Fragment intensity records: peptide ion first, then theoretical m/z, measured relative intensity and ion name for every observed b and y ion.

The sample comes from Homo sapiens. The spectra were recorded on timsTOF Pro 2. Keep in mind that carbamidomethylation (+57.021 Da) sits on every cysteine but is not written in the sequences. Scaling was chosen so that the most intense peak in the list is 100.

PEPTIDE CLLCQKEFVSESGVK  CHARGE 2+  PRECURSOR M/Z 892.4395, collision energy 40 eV
```
[274.122, 100] b2
[852.446, 73] y8
[606.309, 73] y6
[387.206, 62] b3
[705.378, 57] y7
[981.489, 50] y9
[932.433, 40] b7
[1397.673, 28] y12
[1178.570, 12] b9
```

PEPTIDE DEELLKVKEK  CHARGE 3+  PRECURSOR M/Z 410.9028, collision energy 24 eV
```
[955.546, 100] b8
[404.250, 85] y3
[316.211, 83] y5(2+)
[493.816, 81] y8(2+)
[372.753, 79] y6(2+)
[245.077, 71] b2
[374.119, 66] b3
[429.295, 65] y7(2+)
[503.319, 56] y4
[487.203, 55] b4
[631.414, 54] y5
[744.498, 51] y6
```

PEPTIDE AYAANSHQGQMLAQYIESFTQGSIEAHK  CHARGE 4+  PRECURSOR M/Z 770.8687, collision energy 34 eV
```
[355.209, 100] y3
[805.396, 98] y14(2+)
[1027.007, 93] y18(2+)
[636.793, 85] b12(2+)
[869.426, 84] y15(2+)
[741.389, 80] y7
[580.251, 71] b11(2+)
[491.225, 70] b5
[450.702, 65] b9(2+)
[235.108, 65] b2
[559.285, 61] y10(2+)
[672.312, 57] b13(2+)
[377.182, 56] b4
[684.367, 54] y6
[485.751, 53] y9(2+)
[667.323, 53] y12(2+)
[1028.454, 53] b10
[514.731, 52] b10(2+)
[982.452, 52] b18(2+)
[874.415, 50] b16(2+)
[904.944, 50] y16(2+)
[961.486, 50] y17(2+)
[900.396, 49] b9
[723.865, 49] y13(2+)
[715.316, 47] b7
[817.873, 44] b15(2+)
[1242.566, 43] b23(2+)
[484.251, 42] y4
[843.374, 37] b8
[1333.638, 35] y12
[306.145, 34] b3
[970.495, 31] y9
[1272.579, 30] b12
[1204.596, 27] y11
[1159.495, 26] b11
[736.341, 24] b14(2+)
[1055.986, 24] b19(2+)
[1119.547, 19] y20(2+)
[1609.786, 18] y14
[869.448, 17] y8
[1343.616, 16] b13
[1117.564, 14] y10
[602.801, 5] y11(2+)
[1446.722, 4] y13
```

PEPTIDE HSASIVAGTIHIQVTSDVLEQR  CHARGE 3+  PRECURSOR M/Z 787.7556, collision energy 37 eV
```
[846.432, 100] y7
[595.320, 90] b6
[496.251, 75] b5
[908.981, 70] b18(2+)
[587.807, 67] y10(2+)
[383.167, 63] b4
[594.330, 55] b12(2+)
[537.788, 50] b11(2+)
[712.878, 49] y12(2+)
[644.349, 47] y11(2+)
[937.510, 46] b10
[474.243, 44] y8(2+)
[848.455, 44] y15(2+)
[723.378, 39] b8
[1074.569, 33] b11
[1174.606, 32] y10
[758.418, 25] b15(2+)
[947.479, 22] y8
[883.973, 13] y16(2+)
[1287.690, 11] y11
```

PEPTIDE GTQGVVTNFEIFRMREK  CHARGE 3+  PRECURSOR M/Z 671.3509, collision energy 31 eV
```
[735.880, 100] y11(2+)
[863.459, 60] y14(2+)
[785.414, 30] y12(2+)
[685.356, 29] y10(2+)
[834.948, 26] y13(2+)
[927.488, 24] y15(2+)
[344.156, 23] b4
[554.800, 18] y8(2+)
[790.898, 16] b14(2+)
[542.293, 14] b6
[628.334, 14] y9(2+)
[443.225, 14] b5
[432.257, 12] y3
[287.135, 12] b3
[490.279, 10] y7(2+)
[933.470, 10] b16(2+)
[868.949, 9] b15(2+)
[866.466, 7] y6
[563.297, 5] y4
[719.398, 3] y5
```